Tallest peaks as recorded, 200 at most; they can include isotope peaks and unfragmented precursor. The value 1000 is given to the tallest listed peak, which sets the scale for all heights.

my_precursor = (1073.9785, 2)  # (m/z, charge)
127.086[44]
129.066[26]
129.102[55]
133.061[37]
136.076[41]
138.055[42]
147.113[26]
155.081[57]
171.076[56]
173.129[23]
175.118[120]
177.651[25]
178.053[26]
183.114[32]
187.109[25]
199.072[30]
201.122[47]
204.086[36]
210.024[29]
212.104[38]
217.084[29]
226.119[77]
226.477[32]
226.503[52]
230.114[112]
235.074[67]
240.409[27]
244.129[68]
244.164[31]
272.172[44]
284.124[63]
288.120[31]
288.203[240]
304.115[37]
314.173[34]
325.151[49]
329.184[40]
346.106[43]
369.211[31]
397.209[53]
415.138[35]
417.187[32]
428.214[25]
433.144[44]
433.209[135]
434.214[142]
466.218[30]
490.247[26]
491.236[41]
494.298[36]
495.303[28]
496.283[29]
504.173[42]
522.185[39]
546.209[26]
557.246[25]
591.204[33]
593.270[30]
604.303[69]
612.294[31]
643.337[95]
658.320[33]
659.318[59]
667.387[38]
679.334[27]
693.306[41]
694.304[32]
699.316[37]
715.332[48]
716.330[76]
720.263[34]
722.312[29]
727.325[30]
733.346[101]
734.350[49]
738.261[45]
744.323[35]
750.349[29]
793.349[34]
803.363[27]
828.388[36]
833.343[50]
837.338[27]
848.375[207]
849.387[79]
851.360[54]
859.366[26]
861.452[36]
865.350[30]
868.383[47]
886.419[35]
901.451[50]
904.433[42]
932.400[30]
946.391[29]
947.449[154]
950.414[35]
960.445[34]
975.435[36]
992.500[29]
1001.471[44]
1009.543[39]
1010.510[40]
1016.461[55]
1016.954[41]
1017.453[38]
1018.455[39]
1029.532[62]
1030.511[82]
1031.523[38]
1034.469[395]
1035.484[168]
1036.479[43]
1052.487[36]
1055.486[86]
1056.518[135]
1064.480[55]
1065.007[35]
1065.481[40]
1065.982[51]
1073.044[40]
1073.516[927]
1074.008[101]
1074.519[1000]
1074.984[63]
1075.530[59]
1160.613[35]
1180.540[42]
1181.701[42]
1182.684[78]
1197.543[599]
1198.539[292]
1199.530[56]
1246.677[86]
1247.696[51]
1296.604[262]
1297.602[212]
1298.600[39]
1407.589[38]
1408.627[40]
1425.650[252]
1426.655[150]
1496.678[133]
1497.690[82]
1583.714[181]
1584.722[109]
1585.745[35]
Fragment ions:
175.118: y1 +R
288.203: y2 +L
604.303: y5 +NSD
733.346: y6 +E
848.375: y7 +D
947.449: y8 +V
1034.469: y9 +S
1197.543: y10 +Y
1296.604: y11 +V
1425.650: y12 +E
1496.678: y13 +A
1583.714: y14 +S
201.122: b2 +IS
722.312: b7
950.414: b9 +EV
715.332: y6-H2O
716.330: y6-NH3
1016.461: y9-H2O
1408.627: y12-NH3
183.114: b2-H2O
833.343: b8-H2O
886.419: b9-CH4SO
932.400: b9-H2O
173.129: a2
694.304: a7
187.109: int. SV
199.072: int. SE-H2O
217.084: int. SE
235.074: int. SM[+15.9949]
288.120: int. SAE
304.115: int. SES
136.076: Imm-Y
734.350: y6 iso1
1198.539: y10 iso1
1297.602: y11 iso1
1298.600: y11 iso2
1426.655: y12 iso1
1497.690: y13 iso1
1584.722: y14 iso1
Top candidate: ISESM[+15.9949]SAEVYSVDENSDLR 99%
Modifications: oxidation on M5
Molecular formula: C87H139N23O38S
Mass error: +2.4 ppm
Backbone bonds with an ion: 13 of 18
Residues whose order the peaks leave open: I1-S2, E3-M5, N15-D17

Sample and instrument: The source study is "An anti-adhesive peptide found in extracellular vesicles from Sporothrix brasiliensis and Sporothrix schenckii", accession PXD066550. Taxon: Sporothrix sp. Cleavage enzyme: trypsin. Recorded with HCD fragmentation (instrument: Orbitrap Exploris 480).